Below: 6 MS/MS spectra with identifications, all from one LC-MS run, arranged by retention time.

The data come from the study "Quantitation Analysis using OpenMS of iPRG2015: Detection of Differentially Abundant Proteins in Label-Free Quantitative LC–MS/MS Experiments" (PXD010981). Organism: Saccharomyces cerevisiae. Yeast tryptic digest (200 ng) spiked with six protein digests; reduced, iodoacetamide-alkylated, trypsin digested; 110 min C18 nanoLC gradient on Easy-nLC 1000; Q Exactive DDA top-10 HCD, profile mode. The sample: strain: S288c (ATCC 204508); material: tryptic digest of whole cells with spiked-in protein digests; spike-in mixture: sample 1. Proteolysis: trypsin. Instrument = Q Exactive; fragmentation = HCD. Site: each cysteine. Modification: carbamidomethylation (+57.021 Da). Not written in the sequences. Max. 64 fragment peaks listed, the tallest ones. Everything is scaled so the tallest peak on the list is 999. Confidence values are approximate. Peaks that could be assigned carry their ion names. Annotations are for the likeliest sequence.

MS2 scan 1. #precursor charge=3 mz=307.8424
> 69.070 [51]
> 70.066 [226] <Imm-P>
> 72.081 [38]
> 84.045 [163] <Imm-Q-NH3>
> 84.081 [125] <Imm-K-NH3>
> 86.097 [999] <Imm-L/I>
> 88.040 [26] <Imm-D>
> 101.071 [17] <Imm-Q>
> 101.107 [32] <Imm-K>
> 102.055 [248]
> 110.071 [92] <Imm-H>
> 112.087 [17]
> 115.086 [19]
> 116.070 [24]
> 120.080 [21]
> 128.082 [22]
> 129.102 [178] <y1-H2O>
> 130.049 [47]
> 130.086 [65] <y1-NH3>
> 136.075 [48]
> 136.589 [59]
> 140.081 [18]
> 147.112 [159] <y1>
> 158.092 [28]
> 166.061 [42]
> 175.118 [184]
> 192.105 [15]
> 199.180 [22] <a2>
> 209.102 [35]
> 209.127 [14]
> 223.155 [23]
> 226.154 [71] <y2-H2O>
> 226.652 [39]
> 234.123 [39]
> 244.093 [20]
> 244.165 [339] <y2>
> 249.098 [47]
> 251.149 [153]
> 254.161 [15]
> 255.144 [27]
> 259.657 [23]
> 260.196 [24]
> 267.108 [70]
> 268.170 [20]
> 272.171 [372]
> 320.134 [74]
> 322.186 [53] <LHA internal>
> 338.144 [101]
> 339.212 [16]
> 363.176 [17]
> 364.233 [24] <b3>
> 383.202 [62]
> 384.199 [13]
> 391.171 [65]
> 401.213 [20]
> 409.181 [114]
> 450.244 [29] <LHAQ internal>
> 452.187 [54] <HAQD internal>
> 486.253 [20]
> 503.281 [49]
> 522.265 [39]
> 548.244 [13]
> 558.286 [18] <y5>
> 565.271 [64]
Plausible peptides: {"ILHAQDPK": "90%"}
Elemental formula: C41H68N12O12; Cleavages seen: 3 of 7; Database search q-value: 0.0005; Protein: Mannose-6-phosphate isomerase (PMI40, P29952)
Likely also present: EHAALEPR (3+), giving 175.118 -> y1, 267.108 -> b2, 272.171 -> y2, 338.144 -> b3, 401.213 -> y3, 409.181 -> b4, 522.265 -> b5

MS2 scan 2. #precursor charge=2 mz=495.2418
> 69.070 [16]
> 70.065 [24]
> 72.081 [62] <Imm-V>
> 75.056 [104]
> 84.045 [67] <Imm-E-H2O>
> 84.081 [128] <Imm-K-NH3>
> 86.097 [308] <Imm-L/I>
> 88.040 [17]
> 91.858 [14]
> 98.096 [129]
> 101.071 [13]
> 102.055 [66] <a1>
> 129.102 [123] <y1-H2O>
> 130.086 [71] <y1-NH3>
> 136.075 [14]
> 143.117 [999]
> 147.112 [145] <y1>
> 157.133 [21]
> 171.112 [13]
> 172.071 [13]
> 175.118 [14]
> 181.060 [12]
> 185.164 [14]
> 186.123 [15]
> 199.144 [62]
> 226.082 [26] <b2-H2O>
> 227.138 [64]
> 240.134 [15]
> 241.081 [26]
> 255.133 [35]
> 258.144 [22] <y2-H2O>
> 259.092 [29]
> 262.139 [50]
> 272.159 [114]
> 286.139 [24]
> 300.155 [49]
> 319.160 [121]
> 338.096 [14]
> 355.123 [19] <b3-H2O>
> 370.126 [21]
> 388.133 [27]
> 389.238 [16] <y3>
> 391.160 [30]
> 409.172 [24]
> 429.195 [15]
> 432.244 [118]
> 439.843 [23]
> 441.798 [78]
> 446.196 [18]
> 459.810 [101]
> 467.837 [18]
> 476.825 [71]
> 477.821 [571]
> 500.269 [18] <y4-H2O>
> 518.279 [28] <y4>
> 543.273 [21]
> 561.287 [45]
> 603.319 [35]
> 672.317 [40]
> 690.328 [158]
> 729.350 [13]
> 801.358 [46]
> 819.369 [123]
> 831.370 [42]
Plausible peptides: {"ENEVELEK": "90%"}
Elemental formula: C41H68N10O18; Cleavages seen: 3 of 7; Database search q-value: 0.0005; Protein: PX domain-containing protein LEC1 (LEC1, Q06839)

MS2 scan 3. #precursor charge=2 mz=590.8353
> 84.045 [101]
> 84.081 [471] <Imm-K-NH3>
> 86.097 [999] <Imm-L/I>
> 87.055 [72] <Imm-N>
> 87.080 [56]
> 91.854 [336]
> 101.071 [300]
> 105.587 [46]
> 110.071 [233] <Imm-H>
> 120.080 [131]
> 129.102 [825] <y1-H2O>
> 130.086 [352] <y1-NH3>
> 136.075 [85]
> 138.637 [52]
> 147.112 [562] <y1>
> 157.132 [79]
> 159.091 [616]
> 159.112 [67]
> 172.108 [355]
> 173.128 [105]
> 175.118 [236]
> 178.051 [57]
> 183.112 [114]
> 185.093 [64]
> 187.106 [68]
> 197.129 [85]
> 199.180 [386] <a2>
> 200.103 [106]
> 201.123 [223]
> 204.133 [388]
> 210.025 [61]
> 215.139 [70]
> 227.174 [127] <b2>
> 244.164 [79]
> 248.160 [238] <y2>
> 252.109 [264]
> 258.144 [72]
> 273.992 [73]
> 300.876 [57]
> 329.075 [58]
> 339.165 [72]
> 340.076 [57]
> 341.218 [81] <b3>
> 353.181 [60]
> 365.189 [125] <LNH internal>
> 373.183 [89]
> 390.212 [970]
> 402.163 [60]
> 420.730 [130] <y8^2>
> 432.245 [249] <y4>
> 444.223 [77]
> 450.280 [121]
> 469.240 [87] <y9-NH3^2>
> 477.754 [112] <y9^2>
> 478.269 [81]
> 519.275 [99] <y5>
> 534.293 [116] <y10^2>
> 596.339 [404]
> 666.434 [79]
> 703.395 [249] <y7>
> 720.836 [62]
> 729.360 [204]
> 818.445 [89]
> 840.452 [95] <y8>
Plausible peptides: {"ILNHIASPSTK": "99%"}
Elemental formula: C52H89N15O16; Cleavages seen: 8 of 10; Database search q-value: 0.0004; Protein: Protein TMA108 (TMA108, P40462)

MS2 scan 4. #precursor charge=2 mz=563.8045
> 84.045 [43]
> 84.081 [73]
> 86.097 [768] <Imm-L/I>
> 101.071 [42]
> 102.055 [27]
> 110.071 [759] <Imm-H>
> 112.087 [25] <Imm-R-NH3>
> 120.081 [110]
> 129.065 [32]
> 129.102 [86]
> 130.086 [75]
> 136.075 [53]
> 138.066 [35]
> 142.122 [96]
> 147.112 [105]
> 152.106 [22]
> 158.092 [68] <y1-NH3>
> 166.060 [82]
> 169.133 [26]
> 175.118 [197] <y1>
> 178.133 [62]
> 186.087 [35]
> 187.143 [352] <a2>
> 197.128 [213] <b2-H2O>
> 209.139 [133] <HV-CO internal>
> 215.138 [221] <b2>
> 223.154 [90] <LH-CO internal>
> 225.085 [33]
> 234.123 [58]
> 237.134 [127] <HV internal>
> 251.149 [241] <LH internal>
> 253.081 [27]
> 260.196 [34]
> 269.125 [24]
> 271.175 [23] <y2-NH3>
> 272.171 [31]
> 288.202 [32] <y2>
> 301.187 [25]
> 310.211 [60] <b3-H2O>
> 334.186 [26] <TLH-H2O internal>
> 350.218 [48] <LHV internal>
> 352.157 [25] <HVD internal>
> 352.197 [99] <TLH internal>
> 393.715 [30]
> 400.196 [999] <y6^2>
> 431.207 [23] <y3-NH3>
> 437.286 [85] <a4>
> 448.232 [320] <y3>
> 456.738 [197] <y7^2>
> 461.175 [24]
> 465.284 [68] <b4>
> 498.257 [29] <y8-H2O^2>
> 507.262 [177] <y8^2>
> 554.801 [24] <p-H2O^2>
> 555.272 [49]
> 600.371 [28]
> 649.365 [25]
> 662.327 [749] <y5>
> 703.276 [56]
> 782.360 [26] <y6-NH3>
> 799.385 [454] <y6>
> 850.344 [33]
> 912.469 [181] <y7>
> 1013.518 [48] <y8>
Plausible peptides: {"ITLHVDCLR": "99%"}
Elemental formula: C48H83N15O14S; Cleavages seen: 7 of 8; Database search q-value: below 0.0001; Protein: Imidazoleglycerol-phosphate dehydratase (HIS3, P06633)

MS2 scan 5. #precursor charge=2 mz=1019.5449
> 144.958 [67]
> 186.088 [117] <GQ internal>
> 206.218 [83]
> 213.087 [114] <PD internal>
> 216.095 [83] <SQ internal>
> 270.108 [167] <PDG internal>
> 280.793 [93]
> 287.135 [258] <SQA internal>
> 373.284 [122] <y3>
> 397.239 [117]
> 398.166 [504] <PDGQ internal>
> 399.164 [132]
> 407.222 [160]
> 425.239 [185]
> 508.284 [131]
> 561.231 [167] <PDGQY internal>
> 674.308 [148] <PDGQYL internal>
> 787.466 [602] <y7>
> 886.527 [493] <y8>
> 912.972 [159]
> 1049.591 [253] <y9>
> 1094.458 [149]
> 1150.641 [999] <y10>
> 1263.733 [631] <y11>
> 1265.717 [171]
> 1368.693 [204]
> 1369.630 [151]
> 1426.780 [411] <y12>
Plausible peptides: {"LTPDGQYLTYVSQAQLLK": "90%"}
Elemental formula: C93H148N22O29; Cleavages seen: 7 of 17; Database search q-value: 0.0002; Protein: U3 small nucleolar RNA-associated protein 13 (UTP13, Q05946)

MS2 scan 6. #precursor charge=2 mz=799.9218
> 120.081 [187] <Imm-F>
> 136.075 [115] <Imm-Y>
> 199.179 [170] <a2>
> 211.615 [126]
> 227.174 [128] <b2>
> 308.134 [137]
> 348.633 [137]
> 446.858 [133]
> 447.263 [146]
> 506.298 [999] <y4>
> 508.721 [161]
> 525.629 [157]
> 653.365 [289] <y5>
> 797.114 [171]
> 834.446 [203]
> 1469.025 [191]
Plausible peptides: {"ILQGCFNIFPYVK": "90%"}
Elemental formula: C77H115N17O18S; Cleavages seen: 3 of 12; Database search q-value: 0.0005; Protein: Chromosome transmission fidelity protein 18 (CTF18, P49956)